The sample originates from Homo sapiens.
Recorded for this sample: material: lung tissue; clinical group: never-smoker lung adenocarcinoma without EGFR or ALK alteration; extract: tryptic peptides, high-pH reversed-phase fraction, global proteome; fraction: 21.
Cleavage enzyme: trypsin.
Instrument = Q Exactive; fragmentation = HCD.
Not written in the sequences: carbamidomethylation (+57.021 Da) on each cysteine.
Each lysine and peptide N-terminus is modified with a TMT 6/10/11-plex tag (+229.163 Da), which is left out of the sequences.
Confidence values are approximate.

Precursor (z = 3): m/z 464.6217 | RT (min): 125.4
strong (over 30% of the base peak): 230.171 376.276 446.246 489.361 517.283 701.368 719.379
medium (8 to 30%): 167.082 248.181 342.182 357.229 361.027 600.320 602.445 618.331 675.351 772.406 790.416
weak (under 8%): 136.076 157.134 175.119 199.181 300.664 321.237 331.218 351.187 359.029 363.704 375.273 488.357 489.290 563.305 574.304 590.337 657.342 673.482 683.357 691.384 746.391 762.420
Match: TDATTAIIK - 99%
Modifications: only the fixed ones; Chemical formula: C56[13C]8H112N12[15N]2O19; Precursor mass error: -0.3 ppm; Backbone bonds with an ion: 8 of 8; From protein: E3 ubiquitin-protein ligase HUWE1 (HUWE1, Q7Z6Z7); Location: 675-683; Species: Homo sapiens; Precursor neutral mass: 1390.843 Da; Order not fixed by the main ion series: none
Annotated peaks: 376.276 y1 | 489.361 y2 | 602.445 y3 | 673.482 y4 | 331.218 b1 | 446.246 b2 | 517.283 b3 | 618.331 b4 | 719.379 b5 | 790.416 b6 | 600.320 b4-H2O | 701.368 b5-H2O | 772.406 b6-H2O | 489.290 a3 | 590.337 a4 | 691.384 a5 | 762.420 a6 | 230.171 cleaved tag